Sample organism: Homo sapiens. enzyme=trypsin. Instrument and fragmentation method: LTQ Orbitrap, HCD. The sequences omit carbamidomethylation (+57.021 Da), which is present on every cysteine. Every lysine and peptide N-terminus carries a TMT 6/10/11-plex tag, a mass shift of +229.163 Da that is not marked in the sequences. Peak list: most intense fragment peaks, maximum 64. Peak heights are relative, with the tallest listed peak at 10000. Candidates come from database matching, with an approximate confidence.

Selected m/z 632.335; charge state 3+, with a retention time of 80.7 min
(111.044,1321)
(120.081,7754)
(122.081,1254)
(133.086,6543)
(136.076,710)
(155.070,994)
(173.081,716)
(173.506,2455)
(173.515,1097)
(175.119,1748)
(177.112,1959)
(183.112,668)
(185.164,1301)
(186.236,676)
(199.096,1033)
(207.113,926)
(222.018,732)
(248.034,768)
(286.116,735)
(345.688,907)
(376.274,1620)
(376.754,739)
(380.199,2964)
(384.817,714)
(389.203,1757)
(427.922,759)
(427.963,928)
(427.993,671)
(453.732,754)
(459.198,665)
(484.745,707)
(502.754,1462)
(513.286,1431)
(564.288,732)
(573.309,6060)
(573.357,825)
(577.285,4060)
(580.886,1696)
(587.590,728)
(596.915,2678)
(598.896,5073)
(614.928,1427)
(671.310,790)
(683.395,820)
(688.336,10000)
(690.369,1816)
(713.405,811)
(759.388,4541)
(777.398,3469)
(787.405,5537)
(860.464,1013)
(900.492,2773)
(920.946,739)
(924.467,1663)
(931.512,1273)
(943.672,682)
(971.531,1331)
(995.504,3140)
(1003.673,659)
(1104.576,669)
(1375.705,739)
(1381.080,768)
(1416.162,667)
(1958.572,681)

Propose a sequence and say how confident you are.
{"AM(ox)ELSFALVN(deam)GNNIR": 0.99}

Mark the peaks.
imm(F) 120.081 | y1 175.119 | internal GNN 286.116 | b3-CH4SO 513.286 | y5 573.309 | b3 577.285 | y6-NH3 671.310 | y6 688.336 | b4 690.369 | b5-CH4SO 713.405 | b5-H2O 759.388 | b5 777.398 | y7 787.405 | y8 900.492 | b6 924.467 | b7-CH4SO 931.512 | y9 971.531 | b7 995.504

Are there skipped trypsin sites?
Missed cleavages: none.